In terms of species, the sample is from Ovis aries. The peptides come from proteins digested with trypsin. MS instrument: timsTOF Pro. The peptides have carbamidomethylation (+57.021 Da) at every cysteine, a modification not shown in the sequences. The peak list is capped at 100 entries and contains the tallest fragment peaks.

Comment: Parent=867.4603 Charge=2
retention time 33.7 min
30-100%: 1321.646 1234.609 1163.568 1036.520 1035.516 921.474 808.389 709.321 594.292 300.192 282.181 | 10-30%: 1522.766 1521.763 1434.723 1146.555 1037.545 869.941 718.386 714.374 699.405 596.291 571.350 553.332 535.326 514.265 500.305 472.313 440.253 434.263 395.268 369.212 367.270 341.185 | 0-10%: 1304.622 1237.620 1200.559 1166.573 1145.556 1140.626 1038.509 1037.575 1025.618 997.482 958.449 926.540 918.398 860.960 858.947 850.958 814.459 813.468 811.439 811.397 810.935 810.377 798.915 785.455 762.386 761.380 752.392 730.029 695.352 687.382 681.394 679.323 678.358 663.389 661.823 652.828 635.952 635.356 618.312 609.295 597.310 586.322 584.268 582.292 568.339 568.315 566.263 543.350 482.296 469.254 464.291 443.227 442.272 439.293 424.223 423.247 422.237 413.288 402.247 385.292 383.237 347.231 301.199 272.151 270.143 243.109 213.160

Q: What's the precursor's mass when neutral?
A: The calculation (m/z − 1.00728) × 2 returns 1732.906 Da.

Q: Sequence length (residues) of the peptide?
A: The peptide has 16 residues.

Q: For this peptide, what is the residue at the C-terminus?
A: Lysine, i.e. K.

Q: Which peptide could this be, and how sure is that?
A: LVSLSAQNLVDCSTVK - secure

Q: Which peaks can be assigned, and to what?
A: 213.160: b2 | 243.109: internal QN | 282.181: b3-H2O | 300.192: b3 | 347.231: y3 | 395.268: b4-H2O | 434.263: y4 | 472.313: a5 | 482.296: b5-H2O | 500.305: b5 | 543.350: a6 | 553.332: b6-H2O | 571.350: b6 | 582.292: y10++ | 594.292: y5 | 609.295: y11-NH3++ | 681.394: b7-H2O | 699.405: b7 | 709.321: y6 | 761.380: y14++ | 808.389: y7 | 858.947: precursor-NH3++ | 921.474: y8 | 926.540: b9 | 1035.516: y9 | 1140.626: b11 | 1145.556: y10-H2O | 1146.555: y10-NH3 | 1163.568: y10 | 1234.609: y11 | 1304.622: y12-NH3 | 1321.646: y12 | 1434.723: y13 | 1521.763: y14 | 1522.766: y14 M+1

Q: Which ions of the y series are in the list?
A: y3, y4, y5, y6, y7, y8, y9, y10, y11, y12, y13 and y14.